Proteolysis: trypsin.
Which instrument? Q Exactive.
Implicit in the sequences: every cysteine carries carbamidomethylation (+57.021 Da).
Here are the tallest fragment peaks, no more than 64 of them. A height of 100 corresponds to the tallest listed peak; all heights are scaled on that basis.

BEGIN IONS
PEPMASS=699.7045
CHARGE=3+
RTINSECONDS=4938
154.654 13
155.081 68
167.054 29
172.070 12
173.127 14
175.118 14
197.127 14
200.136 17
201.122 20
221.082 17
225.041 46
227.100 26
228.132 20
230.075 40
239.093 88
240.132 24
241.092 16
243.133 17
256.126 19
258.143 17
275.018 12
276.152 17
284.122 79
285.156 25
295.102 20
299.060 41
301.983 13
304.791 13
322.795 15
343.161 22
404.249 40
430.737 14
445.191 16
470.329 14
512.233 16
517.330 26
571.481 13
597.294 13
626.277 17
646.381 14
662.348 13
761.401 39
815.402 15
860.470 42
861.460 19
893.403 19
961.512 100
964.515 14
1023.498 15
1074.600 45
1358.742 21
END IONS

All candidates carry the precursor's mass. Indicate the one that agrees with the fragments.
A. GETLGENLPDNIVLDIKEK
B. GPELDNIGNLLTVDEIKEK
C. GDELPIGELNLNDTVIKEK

B = GPELDNIGNLLTVDEIKEK. The counts of b and y ions that match are 3 for A, 15 for B and 4 for C.

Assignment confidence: secure
Peak annotations:
  155.081 b2
  172.070 int. GN
  173.127 int. TV-CO
  200.136 int. NI-CO
  201.122 int. TV
  227.100 int. PE
  228.132 int. NI
  230.075 int. DN
  243.133 int. EL
  256.126 a3
  258.143 y2-H2O
  276.152 y2
  284.122 b3
  285.156 int. NIG
  343.161 int. LDN
  404.249 y3
  430.737 y7 2+
  445.191 int. TVDE
  512.233 b5
  517.330 y4
  626.277 b6
  646.381 y5
  761.401 y6
  860.470 y7
  893.403 b9-NH3
  961.512 y8
  1023.498 b10
  1074.600 y9
  1358.742 y12